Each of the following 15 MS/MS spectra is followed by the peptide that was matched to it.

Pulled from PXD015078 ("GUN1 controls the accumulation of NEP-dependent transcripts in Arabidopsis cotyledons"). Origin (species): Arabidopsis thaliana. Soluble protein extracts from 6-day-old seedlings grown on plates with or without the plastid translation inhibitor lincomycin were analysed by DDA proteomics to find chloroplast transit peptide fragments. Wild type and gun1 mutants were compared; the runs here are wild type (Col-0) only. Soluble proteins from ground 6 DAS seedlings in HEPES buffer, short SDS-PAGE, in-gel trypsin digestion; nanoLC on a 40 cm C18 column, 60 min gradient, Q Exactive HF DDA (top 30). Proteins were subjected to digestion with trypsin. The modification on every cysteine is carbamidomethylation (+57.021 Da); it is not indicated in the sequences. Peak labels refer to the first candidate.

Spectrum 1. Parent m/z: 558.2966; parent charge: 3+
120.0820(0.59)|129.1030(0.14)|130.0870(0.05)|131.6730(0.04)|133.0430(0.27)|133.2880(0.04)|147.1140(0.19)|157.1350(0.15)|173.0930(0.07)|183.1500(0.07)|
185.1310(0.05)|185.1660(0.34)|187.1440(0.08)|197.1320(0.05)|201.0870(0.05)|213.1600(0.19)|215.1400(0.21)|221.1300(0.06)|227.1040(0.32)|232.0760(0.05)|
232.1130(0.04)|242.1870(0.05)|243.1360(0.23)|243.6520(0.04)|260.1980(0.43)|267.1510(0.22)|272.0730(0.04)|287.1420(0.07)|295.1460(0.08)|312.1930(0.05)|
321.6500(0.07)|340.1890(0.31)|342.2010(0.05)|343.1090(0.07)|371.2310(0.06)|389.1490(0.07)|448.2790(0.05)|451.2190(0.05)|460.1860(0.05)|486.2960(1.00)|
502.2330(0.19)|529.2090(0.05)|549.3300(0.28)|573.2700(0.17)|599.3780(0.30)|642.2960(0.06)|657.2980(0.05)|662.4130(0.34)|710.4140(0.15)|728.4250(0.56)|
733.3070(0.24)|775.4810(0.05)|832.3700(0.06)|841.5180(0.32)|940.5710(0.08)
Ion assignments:
y1-H2O	129.1030
y1-NH3	130.0870
Imm-C(cam)	133.0430
y1	147.1140
a2	185.1660
b2	213.1600
IE-CO internal	215.1400
PE internal	227.1040
CA internal	232.0760
y2-H2O	242.1870
IE internal	243.1360
y4++	243.6520
y2	260.1980
ELP internal	340.1890
b3	342.2010
y3-H2O	371.2310
VEC internal	389.1490
VECA internal	460.1860
y4	486.2960
b4	502.2330
b5	573.2700
y5	599.3780
y6-H2O	710.4140
y6	728.4250
b6	733.3070
b7	832.3700
y7	841.5180
y8	940.5710
What it could be:
* IVECACVIELPELK, probability 99%
Precursor error: +6.2 ppm; Backbone bonds with an ion: 11 of 13; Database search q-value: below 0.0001

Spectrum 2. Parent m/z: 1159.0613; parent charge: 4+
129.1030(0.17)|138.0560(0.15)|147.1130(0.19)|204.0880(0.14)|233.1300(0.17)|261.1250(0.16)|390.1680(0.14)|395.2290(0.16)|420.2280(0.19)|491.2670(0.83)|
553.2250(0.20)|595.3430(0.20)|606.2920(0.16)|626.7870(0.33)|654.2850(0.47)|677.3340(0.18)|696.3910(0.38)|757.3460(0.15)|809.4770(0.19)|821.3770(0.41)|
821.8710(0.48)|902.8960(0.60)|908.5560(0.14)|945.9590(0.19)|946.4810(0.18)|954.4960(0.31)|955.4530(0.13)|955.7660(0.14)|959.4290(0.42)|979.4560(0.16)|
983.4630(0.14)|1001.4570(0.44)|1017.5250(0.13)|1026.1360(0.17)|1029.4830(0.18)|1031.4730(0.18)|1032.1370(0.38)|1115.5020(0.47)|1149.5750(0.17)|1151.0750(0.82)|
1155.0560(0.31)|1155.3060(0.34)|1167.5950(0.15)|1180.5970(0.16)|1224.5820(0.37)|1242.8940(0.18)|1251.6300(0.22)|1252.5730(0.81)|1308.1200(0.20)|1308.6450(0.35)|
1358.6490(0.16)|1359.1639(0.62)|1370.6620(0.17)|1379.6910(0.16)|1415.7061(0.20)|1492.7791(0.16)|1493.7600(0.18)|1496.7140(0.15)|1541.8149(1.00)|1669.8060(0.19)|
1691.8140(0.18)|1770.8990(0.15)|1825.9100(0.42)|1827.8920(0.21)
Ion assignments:
y1-H2O	129.1030
y1	147.1130
PY-CO internal	233.1300
PY internal	261.1250
PYE internal	390.1680
y3	395.2290
PYEY internal	553.2250
y5	595.3430
b11++	626.7870
b6	654.2850
y6	696.3910
y7	809.4770
b14++	821.3770
b15++	902.8960
y8	908.5560
y16-NH3++	945.9590
y16++	954.4960
b16++	959.4290
b9-H2O	983.4630
b9	1001.4570
b27+++	1031.4730
b10	1115.5020
b11	1252.5730
y23++	1308.1200
y24++	1358.6490
y26++	1496.7140
y13	1541.8149
y15	1770.8990
What it could be:
* TGTQHEFTVNHPYEYITSVEGTYAHTQPYNCVVLTSLTFK, probability 90%
Precursor error: +5.5 ppm; Backbone bonds with an ion: 17 of 39; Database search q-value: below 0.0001

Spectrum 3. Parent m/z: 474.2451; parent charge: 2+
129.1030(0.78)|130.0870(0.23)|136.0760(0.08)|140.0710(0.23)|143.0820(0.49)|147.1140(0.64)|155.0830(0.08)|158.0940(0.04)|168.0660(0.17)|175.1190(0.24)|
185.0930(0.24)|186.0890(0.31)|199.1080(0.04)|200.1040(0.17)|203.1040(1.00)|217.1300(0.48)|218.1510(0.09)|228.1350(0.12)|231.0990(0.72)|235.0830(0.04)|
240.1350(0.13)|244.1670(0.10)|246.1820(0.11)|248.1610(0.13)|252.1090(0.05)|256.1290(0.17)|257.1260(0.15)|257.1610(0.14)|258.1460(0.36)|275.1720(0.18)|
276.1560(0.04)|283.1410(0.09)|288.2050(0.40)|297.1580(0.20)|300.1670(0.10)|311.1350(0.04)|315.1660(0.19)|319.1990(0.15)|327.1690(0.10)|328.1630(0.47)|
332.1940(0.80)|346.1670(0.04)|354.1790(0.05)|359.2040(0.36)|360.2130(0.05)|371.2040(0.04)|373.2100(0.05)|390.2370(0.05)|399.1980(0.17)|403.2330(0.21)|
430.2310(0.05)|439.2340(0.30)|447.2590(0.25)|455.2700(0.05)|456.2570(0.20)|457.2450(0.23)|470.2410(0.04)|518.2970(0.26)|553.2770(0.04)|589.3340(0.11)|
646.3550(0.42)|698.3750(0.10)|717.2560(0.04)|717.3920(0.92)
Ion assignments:
y1-H2O	129.1030
y1-NH3	130.0870
y1	147.1140
AGA internal	200.1040
a2	203.1040
b2	231.0990
y2	248.1610
GAAG internal	257.1260
y8-NH3++	315.1660
y3	319.1990
y9++	359.2040
y4-NH3	373.2100
y4	390.2370
y5-NH3	430.2310
y5	447.2590
y6	518.2970
y7	589.3340
y8	646.3550
y9	717.3920
What it could be:
* TEAGAAGAATK, probability 99%
Precursor error: +3.9 ppm; Backbone bonds with an ion: 9 of 10; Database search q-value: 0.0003

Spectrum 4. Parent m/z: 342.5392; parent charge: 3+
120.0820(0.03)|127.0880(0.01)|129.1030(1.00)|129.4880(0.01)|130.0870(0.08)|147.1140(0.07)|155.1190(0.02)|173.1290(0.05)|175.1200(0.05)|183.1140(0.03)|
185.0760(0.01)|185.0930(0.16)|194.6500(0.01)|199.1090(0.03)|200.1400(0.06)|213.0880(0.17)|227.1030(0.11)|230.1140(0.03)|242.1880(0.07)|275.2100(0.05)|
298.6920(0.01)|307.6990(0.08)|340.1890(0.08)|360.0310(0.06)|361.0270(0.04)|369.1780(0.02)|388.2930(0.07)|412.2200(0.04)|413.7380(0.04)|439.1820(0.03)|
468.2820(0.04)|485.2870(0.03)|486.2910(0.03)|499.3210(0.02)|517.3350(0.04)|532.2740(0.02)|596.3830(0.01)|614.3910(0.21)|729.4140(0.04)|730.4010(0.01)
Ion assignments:
y1-H2O	129.1030
y1-NH3	130.0870
y1	147.1140
b2-NH3	183.1140
y3++	194.6500
b2	200.1400
y2	275.2100
y5-H2O++	298.6920
y5++	307.6990
PEL internal	340.1890
y3	388.2930
b4	412.2200
y7++	413.7380
PDPE internal	439.1820
PELK internal	468.2820
y4-H2O	499.3210
y4	517.3350
y5-H2O	596.3830
y5	614.3910
y6	729.4140
What it could be:
* AKPDPELKK, probability 99%
Precursor error: +4.0 ppm; Backbone bonds with an ion: 7 of 8; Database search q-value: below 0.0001

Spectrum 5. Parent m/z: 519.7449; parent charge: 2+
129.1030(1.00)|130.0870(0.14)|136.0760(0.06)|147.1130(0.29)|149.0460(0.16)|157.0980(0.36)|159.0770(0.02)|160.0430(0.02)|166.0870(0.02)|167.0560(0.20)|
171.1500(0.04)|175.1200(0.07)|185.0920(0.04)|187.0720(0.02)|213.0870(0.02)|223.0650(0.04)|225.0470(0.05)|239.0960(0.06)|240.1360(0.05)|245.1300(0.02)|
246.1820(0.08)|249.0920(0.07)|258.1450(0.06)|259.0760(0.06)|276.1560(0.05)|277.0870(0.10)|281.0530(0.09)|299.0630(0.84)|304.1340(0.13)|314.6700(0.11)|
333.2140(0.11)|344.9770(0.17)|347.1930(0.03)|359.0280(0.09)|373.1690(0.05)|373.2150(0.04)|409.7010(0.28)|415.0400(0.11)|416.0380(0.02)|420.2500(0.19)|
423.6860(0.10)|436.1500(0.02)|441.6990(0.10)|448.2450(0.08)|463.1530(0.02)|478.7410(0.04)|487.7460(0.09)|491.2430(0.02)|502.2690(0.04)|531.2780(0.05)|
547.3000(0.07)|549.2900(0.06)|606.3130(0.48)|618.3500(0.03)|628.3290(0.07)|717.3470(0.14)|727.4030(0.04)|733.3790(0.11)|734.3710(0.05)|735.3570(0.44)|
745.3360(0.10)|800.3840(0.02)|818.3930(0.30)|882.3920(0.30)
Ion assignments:
a2	129.1030
y1-NH3	130.0870
y1	147.1130
b2	157.0980
EG-CO internal	159.0770
EG internal	187.0720
b3-CH4SO	240.1360
y2	246.1820
M[Oxidation]E-CO internal	249.0920
M[Oxidation]E-H2O internal	259.0760
M[Oxidation]E internal	277.0870
b3	304.1340
y3	333.2140
y8-CH4SO++	409.7010
y4	420.2500
y8++	441.6990
M[Oxidation]EGE internal	463.1530
prec-CH4SO++	487.7460
y5-H2O	531.2780
y5	549.2900
y6	606.3130
y7-H2O	717.3470
y7	735.3570
y8-CH4SO	818.3930
y8	882.3920
What it could be:
* GVM[Oxidation]EGESSVK, probability 99%
Precursor error: +5.1 ppm; Backbone bonds with an ion: 8 of 9; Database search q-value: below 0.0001

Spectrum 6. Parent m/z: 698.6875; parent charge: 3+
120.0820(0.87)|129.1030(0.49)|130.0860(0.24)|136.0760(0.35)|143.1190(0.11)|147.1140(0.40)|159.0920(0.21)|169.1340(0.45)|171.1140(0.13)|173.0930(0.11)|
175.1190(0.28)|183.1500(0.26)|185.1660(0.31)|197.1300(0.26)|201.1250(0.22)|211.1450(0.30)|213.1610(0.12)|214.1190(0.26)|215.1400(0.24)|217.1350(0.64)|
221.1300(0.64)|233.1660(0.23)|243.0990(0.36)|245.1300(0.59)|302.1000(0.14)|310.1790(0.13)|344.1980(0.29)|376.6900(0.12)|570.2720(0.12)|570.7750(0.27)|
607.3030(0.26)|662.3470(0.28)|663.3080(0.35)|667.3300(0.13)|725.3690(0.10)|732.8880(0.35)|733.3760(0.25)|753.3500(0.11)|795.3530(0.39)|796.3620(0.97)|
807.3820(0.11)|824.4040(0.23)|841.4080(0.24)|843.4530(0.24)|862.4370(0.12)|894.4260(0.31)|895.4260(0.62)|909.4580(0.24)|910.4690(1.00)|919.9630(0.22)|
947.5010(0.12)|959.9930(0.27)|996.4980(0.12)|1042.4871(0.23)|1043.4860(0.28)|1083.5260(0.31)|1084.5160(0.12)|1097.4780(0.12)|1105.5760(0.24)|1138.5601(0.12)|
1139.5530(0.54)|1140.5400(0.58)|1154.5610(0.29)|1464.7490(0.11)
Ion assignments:
y1-H2O	129.1030
y1-NH3	130.0860
Imm-Y	136.0760
y1	147.1140
b2	214.1190
y2	310.1790
y5	667.3300
b8-NH3	753.3500
y6	796.3620
b9-NH3	824.4040
b9	841.4080
y7	909.4580
y8	996.4980
y9	1083.5260
y10	1154.5610
What it could be:
* VNANIGNSAVASSIEEEVYK, probability 99%
Precursor error: +6.2 ppm; Backbone bonds with an ion: 10 of 19; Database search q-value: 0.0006

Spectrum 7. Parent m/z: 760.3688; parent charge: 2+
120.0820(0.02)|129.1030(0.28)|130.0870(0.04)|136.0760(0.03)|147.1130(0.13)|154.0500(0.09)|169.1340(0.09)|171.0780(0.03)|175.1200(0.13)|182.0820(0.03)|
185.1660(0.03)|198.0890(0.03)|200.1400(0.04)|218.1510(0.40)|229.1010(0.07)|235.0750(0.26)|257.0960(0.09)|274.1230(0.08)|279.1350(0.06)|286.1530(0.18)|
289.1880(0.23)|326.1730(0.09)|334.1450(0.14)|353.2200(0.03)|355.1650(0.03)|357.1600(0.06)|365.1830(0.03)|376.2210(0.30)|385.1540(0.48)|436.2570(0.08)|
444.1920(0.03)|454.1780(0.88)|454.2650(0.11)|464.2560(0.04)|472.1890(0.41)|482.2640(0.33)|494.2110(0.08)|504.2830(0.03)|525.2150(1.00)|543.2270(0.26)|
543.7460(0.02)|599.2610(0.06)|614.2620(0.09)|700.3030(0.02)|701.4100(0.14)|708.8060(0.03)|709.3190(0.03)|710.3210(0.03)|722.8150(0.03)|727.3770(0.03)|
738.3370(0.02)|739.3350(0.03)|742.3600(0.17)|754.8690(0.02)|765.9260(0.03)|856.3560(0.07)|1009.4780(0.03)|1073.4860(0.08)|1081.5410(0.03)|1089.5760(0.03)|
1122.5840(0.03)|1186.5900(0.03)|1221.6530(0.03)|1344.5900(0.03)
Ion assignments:
b2-CH4SO	171.0780
y2-H2O	200.1400
y2	218.1510
b2	235.0750
b3	334.1450
y9	1073.4860
y10-CH4SO	1122.5840
y10	1186.5900
y11-CH4SO	1221.6530
What it could be:
* SM[Oxidation]VIDM[Oxidation]EDHVLKA, probability 85%
* other, probability 15%
Precursor error: +11.3 ppm; Backbone bonds with an ion: 4 of 12; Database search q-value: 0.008

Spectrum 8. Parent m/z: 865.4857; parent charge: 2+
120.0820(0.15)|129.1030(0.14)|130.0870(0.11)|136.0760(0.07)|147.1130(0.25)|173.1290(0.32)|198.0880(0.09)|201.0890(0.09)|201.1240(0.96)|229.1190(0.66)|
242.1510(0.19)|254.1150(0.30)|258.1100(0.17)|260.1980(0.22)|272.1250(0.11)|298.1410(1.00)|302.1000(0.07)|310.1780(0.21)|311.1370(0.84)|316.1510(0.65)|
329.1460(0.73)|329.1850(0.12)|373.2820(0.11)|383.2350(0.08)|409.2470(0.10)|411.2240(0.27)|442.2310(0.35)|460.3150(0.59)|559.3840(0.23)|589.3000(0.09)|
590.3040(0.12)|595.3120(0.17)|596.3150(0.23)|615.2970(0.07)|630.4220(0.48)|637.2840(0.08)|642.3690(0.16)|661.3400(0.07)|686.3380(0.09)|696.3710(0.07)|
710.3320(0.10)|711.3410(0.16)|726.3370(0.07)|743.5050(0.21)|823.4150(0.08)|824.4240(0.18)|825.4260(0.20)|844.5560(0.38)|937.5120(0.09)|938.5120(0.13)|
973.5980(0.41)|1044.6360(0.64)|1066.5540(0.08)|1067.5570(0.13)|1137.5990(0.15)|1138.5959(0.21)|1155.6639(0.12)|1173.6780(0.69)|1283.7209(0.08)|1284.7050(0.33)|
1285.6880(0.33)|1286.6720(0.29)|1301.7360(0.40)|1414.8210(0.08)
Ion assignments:
y1-H2O	129.1030
y1-NH3	130.0870
y1	147.1130
EA internal	201.0890
a2	201.1240
b2	229.1190
LQ internal	242.1510
QE internal	258.1100
y2	260.1980
b3-H2O	298.1410
QEA-H2O internal	311.1370
b3	316.1510
QEA internal	329.1460
SLQ internal	329.1850
y3	373.2820
b4-H2O	411.2240
LQEA internal	442.2310
y4	460.3150
y5	559.3840
y6	630.4220
y12-H2O++	642.3690
b6	686.3380
y7	743.5050
y8	844.5560
y9	973.5980
y10	1044.6360
y11-H2O	1155.6639
y11	1173.6780
y12-H2O	1283.7209
y12-NH3	1284.7050
y12	1301.7360
y13	1414.8210
What it could be:
* DLSLQEAETIAVSILK, probability 99%
Precursor error: +3.4 ppm; Backbone bonds with an ion: 14 of 15; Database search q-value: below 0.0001

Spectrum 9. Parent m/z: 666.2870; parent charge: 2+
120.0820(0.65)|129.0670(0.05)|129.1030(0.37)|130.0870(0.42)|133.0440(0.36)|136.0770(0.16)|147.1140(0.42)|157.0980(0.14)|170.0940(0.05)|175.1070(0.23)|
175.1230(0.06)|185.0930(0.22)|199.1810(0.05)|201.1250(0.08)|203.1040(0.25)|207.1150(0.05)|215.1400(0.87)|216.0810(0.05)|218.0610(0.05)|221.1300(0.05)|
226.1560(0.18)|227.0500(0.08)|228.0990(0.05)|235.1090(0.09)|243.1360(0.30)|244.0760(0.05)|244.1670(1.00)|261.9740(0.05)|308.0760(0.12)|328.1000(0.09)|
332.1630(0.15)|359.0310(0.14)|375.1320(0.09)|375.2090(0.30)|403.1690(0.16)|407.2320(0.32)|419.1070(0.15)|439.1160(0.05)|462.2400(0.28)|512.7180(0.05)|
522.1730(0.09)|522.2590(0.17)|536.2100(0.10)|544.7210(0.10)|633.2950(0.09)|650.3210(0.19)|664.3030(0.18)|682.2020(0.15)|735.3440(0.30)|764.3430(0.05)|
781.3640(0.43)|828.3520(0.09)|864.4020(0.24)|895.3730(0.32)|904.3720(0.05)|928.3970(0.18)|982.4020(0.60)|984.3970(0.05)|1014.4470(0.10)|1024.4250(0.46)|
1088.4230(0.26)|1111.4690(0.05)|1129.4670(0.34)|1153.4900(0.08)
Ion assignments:
Imm-F	120.0820
y1-H2O	129.1030
y1-NH3	130.0870
Imm-C(cam)	133.0440
y1	147.1140
a2	175.1070
b2-H2O	185.0930
b2	203.1040
b3-H2O	332.1630
y3	375.2090
y4	462.2400
y6	664.3030
y7	735.3440
y8	895.3730
y9	982.4020
y10-H2O	1111.4690
y10	1129.4670
What it could be:
* TTFSCASDSPMK, probability 98%
Precursor error: +4.6 ppm; Backbone bonds with an ion: 8 of 11; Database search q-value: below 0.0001

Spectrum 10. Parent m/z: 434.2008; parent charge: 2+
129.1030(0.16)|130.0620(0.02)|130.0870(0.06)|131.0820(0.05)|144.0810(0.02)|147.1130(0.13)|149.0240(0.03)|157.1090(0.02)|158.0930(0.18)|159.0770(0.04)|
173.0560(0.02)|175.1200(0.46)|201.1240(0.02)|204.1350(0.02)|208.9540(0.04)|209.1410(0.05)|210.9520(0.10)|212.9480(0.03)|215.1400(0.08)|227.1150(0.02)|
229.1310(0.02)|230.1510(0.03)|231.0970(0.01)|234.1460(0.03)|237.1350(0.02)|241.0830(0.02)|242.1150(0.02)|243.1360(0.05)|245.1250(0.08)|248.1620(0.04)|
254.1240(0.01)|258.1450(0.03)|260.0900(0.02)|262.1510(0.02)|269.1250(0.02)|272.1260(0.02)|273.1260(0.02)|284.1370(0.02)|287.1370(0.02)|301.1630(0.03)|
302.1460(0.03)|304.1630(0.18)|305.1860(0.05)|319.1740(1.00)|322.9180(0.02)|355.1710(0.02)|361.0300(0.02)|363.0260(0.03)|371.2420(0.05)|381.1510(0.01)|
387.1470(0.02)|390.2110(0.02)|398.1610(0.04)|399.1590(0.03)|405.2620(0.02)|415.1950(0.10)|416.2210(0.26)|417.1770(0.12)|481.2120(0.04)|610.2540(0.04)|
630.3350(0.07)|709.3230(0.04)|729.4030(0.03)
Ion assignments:
y1-H2O	129.1030
y1-NH3	130.0870
a2	131.0820
y1	147.1130
b2	159.0770
a3	230.1510
y2	234.1460
b3	258.1450
y4	481.2120
y5	610.2540
y6	709.3230
What it could be:
* SAVESCSK, probability 90%
Precursor error: +7.7 ppm; Backbone bonds with an ion: 5 of 7; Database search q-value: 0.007

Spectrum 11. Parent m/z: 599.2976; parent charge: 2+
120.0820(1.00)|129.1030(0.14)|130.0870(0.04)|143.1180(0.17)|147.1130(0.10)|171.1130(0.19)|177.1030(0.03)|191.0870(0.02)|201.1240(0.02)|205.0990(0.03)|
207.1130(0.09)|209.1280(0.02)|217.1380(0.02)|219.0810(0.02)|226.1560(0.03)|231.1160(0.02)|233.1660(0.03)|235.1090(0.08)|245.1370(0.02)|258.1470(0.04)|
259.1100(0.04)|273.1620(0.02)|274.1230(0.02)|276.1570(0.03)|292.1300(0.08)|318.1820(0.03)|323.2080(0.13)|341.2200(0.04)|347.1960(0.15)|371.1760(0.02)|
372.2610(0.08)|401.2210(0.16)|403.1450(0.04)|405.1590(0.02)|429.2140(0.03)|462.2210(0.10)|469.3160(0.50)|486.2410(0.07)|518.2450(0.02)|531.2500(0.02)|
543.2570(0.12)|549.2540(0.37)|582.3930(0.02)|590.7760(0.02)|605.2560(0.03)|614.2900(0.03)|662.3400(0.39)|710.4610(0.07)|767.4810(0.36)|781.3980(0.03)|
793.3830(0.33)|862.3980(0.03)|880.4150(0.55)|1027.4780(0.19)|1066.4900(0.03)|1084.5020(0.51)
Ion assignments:
Imm-F	120.0820
y1-H2O	129.1030
y1-NH3	130.0870
a2	143.1180
y1	147.1130
b2	171.1130
GF-CO internal	177.1030
SM-CO internal	191.0870
IS internal	201.1240
GF internal	205.0990
FS-CO internal	207.1130
SM internal	219.0810
FS internal	235.1090
y2-H2O	258.1470
y2	276.1570
GFS internal	292.1300
b3	318.1820
y3	347.1960
SDAE internal	403.1450
y4	462.2210
b5-H2O	518.2450
y5-H2O	531.2500
y5	549.2540
prec-NH3++	590.7760
y6	662.3400
y7	793.3830
y8-H2O	862.3980
y8	880.4150
y9	1027.4780
y10-H2O	1066.4900
y10	1084.5020
What it could be:
* IGFSMISDAEK, probability 99%
Precursor error: +4.9 ppm; Backbone bonds with an ion: 10 of 10; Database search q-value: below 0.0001

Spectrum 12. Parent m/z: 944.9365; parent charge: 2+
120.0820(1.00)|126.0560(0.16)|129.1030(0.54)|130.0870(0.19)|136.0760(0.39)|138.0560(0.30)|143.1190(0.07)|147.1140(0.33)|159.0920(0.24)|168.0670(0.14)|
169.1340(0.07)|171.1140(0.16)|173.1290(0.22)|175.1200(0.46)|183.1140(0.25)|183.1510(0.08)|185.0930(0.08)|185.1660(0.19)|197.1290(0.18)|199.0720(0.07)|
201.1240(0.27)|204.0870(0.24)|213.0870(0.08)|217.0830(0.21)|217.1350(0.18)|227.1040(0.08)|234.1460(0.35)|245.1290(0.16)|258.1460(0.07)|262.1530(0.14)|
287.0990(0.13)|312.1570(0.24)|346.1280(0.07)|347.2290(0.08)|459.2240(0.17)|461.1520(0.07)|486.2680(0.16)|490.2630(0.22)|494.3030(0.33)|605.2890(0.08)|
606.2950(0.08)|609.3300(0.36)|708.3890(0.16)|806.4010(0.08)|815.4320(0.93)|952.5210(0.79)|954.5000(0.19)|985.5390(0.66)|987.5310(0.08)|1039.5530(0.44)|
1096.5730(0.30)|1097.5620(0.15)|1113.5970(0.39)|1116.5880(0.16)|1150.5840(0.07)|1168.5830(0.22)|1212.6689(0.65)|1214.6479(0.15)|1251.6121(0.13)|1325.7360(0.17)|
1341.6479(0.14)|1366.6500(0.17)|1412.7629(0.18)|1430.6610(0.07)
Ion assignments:
Imm-F	120.0820
y1-H2O	129.1030
y1-NH3	130.0870
y1	147.1140
a2	173.1290
b2-H2O	183.1140
b2	201.1240
y2	234.1460
b3-H2O	312.1570
SEE internal	346.1280
y3	347.2290
PFVD internal	459.2240
SEED internal	461.1520
y4	494.3030
PFVDF internal	606.2950
y5	609.3300
y6	708.3890
y8	952.5210
y9	1039.5530
y10-H2O	1150.5840
y10	1168.5830
y12	1430.6610
What it could be:
* ISEEDM[Oxidation]ESPFVDFLSK, probability 99%
Precursor error: +7.2 ppm; Backbone bonds with an ion: 11 of 15; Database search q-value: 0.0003

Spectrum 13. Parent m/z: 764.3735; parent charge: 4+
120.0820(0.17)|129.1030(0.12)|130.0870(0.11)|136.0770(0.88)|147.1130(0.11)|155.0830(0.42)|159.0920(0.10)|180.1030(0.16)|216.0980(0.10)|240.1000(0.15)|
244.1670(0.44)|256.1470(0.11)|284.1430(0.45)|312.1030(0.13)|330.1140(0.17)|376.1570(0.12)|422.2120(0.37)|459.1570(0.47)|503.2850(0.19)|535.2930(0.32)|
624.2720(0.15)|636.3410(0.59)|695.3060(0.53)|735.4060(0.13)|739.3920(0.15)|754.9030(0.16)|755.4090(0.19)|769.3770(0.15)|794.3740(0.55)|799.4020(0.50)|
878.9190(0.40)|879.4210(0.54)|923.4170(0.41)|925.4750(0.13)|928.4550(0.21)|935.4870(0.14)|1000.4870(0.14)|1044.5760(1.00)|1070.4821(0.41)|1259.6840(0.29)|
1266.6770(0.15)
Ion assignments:
Imm-F	120.0820
y1-H2O	129.1030
y1-NH3	130.0870
Imm-Y	136.0770
y1	147.1130
Imm-W	159.0920
y3	422.2120
y4	535.2930
y5	636.3410
y6-CH4SO	735.4060
y6	799.4020
b15++	878.9190
b15++ M+1	879.4210
y7	928.4550
What it could be:
* IFSHPDVAKEEPWYGIEQEYTLM[Oxidation]QK, probability 90%
Precursor error: +5.5 ppm; Backbone bonds with an ion: 7 of 24; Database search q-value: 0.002; Organism: Arabidopsis thaliana

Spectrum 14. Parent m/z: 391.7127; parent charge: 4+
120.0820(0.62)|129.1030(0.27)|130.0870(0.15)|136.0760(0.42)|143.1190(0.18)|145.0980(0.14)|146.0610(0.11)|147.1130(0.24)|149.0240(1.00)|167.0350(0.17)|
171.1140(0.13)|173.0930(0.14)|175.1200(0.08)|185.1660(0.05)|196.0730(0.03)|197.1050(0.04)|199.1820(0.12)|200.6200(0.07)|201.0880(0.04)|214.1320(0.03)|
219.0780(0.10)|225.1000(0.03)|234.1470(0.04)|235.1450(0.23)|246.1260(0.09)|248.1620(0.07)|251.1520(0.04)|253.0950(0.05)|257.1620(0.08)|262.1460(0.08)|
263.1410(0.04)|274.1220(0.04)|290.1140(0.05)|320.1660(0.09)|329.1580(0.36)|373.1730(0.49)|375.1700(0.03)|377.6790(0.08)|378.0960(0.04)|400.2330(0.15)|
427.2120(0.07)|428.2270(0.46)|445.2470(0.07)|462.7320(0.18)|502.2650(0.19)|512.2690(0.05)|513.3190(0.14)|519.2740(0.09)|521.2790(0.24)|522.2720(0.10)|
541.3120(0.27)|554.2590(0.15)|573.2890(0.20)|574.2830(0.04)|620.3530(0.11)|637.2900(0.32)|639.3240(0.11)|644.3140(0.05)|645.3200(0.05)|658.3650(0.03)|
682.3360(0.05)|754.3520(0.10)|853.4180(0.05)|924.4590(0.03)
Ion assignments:
y1-H2O	129.1030
y1-NH3	130.0870
y1	147.1130
b2-NH3	197.1050
b2	214.1320
y2	234.1470
y6++	320.1660
b3	329.1580
y7++	377.6790
a4	400.2330
y8++	427.2120
b4	428.2270
y4	445.2470
y9++	462.7320
y5	502.2650
y10++	512.2690
a5	513.3190
b5	541.3120
y6	639.3240
y7	754.3520
y8	853.4180
y9	924.4590
What it could be:
* GRDVIVAVDHGPNSK, probability 99%
Precursor error: +3.3 ppm; Backbone bonds with an ion: 12 of 14; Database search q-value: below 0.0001

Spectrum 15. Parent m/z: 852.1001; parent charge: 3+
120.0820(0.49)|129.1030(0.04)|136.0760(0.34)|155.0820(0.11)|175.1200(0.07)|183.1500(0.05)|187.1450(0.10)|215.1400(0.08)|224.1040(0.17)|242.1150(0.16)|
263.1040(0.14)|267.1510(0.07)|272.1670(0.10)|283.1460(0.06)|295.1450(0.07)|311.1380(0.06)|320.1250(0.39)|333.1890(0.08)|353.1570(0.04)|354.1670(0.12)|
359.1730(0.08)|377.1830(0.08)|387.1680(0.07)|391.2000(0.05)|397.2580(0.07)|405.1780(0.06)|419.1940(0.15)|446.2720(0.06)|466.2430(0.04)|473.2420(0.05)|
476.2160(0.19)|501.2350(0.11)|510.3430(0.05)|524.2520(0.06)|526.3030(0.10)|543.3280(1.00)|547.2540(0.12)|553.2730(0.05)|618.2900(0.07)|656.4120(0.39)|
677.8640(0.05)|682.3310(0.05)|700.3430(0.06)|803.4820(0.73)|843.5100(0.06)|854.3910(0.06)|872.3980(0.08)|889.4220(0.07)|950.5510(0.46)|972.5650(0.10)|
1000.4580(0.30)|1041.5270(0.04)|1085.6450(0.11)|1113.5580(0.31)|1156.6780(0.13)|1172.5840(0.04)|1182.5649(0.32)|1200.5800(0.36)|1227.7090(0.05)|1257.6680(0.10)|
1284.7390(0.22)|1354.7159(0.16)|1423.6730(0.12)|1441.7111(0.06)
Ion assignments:
Imm-F	120.0820
Imm-Y	136.0760
PG internal	155.0820
y1	175.1200
SPG-H2O internal	224.1040
SPG internal	242.1150
FF-CO internal	267.1510
y5++	272.1670
YF-CO internal	283.1460
FF internal	295.1450
YF internal	311.1380
y3	333.1890
SHQ internal	353.1570
b3	354.1670
PGSY internal	405.1780
y4	446.2720
SHQL internal	466.2430
a4	473.2420
b4	501.2350
y5-NH3	526.3030
y5	543.3280
y6	656.4120
y12++	677.8640
y7	803.4820
b7-H2O	854.3910
b7	872.3980
y8	950.5510
b8	1000.4580
a10	1172.5840
b10-H2O	1182.5649
b10	1200.5800
y11	1257.6680
y12	1354.7159
b13-H2O	1423.6730
What it could be:
* [Gln->pyro-Glu]-QELFFSHQLSPGSYFFLPLGTR, probability 99%
Precursor error: +3.6 ppm; Backbone bonds with an ion: 13 of 21; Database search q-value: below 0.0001